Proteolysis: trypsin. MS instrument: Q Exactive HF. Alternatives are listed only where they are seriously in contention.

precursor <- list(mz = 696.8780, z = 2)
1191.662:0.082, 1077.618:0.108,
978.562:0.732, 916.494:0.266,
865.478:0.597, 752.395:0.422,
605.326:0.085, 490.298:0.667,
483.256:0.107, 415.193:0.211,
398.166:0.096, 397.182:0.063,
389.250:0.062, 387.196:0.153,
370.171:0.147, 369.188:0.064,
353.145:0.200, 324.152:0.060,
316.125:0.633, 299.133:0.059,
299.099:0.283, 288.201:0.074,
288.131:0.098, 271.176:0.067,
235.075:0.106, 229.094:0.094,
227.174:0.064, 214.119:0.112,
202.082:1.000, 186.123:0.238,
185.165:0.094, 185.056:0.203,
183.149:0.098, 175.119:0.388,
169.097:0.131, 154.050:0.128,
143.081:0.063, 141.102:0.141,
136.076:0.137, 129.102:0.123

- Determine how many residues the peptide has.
  The peptide is 12 residues long.

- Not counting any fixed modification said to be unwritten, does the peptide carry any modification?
  No, nothing to report.

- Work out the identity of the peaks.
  {"202.082": "b2", "978.562": "y8", "490.298": "y4", "316.125": "b3", "865.478": "y7", "752.395": "y6", "175.119": "y1", "299.099": "b3-NH3", "186.123": "int. NV-CO", "415.193": "b4", "185.056": "b2-NH3", "387.196": "a4", "214.119": "int. NV", "288.131": "a3", "398.166": "b4-NH3", "229.094": "int. NN", "605.326": "y5", "1191.662": "y10", "288.201": "y2", "271.176": "y2-NH3", "227.174": "int. II", "397.182": "b4-H2O", "389.250": "y3"}

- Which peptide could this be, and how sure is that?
  1. SNNVIIFDTTLR - confident

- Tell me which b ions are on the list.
  b2, b3 and b4.

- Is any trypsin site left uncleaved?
  No missed cleavages.